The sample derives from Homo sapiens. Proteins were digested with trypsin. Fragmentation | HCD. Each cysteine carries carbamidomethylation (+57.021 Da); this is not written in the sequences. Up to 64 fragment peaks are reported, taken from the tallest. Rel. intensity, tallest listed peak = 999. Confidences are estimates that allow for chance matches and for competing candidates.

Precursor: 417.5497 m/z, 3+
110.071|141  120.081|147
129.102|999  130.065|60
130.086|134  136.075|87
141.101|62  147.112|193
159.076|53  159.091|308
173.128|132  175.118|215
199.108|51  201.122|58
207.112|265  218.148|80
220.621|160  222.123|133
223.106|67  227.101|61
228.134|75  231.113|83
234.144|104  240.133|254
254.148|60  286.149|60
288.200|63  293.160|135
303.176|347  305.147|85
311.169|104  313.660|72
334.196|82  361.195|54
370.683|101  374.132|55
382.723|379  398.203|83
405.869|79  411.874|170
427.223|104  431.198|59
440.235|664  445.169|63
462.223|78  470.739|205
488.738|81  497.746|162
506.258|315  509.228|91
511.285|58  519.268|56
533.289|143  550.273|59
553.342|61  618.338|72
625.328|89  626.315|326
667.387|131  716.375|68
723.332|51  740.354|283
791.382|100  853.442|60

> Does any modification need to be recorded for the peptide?
Yes. Reportable: cyclisation to pyroglutamate on the N-terminus.

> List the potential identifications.
#1 [Gln->pyro-Glu]-QKASLNWHQR (0.99)

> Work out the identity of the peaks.
| m/z | ion |
|---|---|
| 110.07 | imm H |
| 159.08 | int(AS) |
| 159.09 | imm W |
| 173.13 | int(SL-CO) |
| 175.12 | y(1) |
| 201.12 | int(SL) |
| 220.62 | y(3)++ |
| 222.12 | b(2)-H2O |
| 223.11 | b(2)-NH3 |
| 228.13 | int(LN) |
| 240.13 | b(2) |
| 286.15 | y(2)-NH3 |
| 293.16 | b(3)-H2O |
| 303.18 | y(2) |
| 305.15 | y(4)-NH3++ |
| 311.17 | b(3) |
| 313.66 | y(4)++ |
| 370.68 | y(5)++ |
| 398.20 | b(4) |
| 411.87 | parent-NH3+++ |
| 427.22 | y(6)++ |
| 440.24 | y(3) |
| 462.22 | y(7)-NH3++ |
| 470.74 | y(7)++ |
| 497.75 | y(8)-NH3++ |
| 506.26 | y(8)++ |
| 511.29 | b(5) |
| 625.33 | b(6) |
| 626.32 | y(4) |
| 723.33 | y(5)-NH3 |
| 740.35 | y(5) |
| 853.44 | y(6) |

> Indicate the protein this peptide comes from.
Zinc finger protein 692 (ZNF692, Q9BU19), residues 428 to 437.